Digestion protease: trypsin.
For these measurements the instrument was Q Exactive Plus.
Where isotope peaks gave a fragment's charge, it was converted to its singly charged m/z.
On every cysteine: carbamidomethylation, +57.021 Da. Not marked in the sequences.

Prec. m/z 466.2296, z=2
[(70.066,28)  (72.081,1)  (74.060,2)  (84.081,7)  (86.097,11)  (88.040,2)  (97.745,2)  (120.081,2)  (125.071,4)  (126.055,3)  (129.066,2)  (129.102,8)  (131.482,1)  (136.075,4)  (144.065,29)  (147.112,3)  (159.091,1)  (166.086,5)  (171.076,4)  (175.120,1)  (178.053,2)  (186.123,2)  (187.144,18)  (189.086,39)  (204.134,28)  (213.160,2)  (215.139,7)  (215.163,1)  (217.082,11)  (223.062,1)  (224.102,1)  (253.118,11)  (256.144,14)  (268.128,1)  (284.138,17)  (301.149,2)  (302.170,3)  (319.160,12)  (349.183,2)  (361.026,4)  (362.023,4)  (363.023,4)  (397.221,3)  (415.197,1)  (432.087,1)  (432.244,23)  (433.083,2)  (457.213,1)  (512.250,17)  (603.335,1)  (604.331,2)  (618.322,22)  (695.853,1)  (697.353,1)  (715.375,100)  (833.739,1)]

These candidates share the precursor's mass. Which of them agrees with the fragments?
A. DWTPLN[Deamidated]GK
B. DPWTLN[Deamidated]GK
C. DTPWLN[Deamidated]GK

C = DTPWLN[Deamidated]GK.

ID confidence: very high
Marked peaks: 715.375 y6, 189.086 a2, 204.134 y2, 70.066 immonium P, 432.244 y4, 618.322 y5, 512.250 internal-PWLN[Deamidated], 284.138 internal-PW, 256.144 internal-PW-CO, 319.160 y3, 86.097 immonium L/I, 217.082 b2, 129.102 y1-H2O, 84.081 immonium K-NH3, 147.112 y1, 397.221 internal-PWL, 88.040 a1, 74.060 immonium T, 186.123 y2-H2O, 301.149 y5-NH3^2, 159.091 immonium W, 415.197 internal-WLN[Deamidated]